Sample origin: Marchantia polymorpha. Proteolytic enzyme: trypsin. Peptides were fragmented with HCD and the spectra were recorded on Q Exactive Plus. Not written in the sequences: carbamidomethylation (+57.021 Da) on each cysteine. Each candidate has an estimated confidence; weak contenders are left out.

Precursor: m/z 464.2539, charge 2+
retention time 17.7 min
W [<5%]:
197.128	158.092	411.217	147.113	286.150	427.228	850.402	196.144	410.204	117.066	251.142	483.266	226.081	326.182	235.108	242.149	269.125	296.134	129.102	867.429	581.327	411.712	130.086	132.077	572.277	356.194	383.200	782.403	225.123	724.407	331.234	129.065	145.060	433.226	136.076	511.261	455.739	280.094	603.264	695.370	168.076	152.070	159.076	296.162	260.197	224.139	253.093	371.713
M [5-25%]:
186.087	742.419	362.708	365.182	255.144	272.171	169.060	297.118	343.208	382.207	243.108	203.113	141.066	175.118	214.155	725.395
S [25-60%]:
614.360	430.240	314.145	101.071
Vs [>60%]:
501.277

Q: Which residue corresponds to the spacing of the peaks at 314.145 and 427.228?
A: Gap: 113.083 | Match: leucine or isoleucine (L/I) | Residue mass: 113.084

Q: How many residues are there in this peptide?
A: Its length is 9 residues.

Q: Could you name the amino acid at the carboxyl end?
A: That is arginine (R).

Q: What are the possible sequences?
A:
* ANQIASAPR (prob. 0.99)

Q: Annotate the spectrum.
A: 101.071 -> imm. Q, 141.066 -> AS-H2O internal, 158.092 -> a2, 159.076 -> AS internal, 168.076 -> b2-H2O, 169.060 -> b2-NH3, 175.118 -> y1, 186.087 -> b2, 214.155 -> QI-CO internal, 242.149 -> QI internal, 243.108 -> NQ internal, 251.142 -> y5++, 255.144 -> y2-NH3, 272.171 -> y2, 286.150 -> a3, 296.134 -> b3-H2O, 297.118 -> b3-NH3, 314.145 -> b3, 326.182 -> y3-NH3, 343.208 -> y3, 356.194 -> NQI internal, 362.708 -> y7-H2O++, 371.713 -> y7++, 410.204 -> b4-NH3, 427.228 -> b4, 430.240 -> y4, 455.739 -> precursor-NH3++, 483.266 -> y5-H2O, 501.277 -> y5, 614.360 -> y6, 724.407 -> y7-H2O, 725.395 -> y7-NH3, 742.419 -> y7